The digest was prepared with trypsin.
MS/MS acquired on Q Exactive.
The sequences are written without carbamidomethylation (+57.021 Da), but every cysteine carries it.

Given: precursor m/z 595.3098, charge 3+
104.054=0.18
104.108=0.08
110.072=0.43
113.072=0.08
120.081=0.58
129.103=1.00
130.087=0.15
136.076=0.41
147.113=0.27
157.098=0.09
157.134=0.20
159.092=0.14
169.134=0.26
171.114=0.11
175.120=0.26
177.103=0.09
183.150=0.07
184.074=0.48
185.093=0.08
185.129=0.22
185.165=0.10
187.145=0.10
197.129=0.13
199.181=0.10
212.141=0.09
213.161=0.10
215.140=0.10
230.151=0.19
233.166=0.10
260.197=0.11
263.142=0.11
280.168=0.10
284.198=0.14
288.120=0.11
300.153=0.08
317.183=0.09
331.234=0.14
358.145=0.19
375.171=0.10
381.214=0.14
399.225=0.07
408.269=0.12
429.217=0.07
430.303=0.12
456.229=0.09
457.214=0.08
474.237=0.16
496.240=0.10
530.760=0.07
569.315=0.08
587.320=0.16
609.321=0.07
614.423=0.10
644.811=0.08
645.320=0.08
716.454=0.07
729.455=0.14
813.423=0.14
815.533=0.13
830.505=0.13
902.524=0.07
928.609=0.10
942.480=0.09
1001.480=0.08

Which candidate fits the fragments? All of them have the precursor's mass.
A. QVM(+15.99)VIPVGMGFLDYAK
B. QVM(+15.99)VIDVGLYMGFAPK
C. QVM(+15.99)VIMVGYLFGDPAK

The answer is A. How many b and y ions does each candidate match? 9 for A, 4 for B and 4 for C.

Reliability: very high
Annotation: 147.11 is y1 | 381.21 is y3 | 496.24 is y4 | 609.32 is y5 | 813.42 is y7 | 1001.48 is y9 | 375.17 is b3 | 474.24 is b4 | 587.32 is b5 | 129.10 is y1-H2O | 130.09 is y1-NH3 | 358.15 is b3-NH3 | 456.23 is b4-H2O | 457.21 is b4-NH3 | 569.32 is b5-H2O | 104.05 is imm. M | 120.08 is imm. F | 136.08 is imm. Y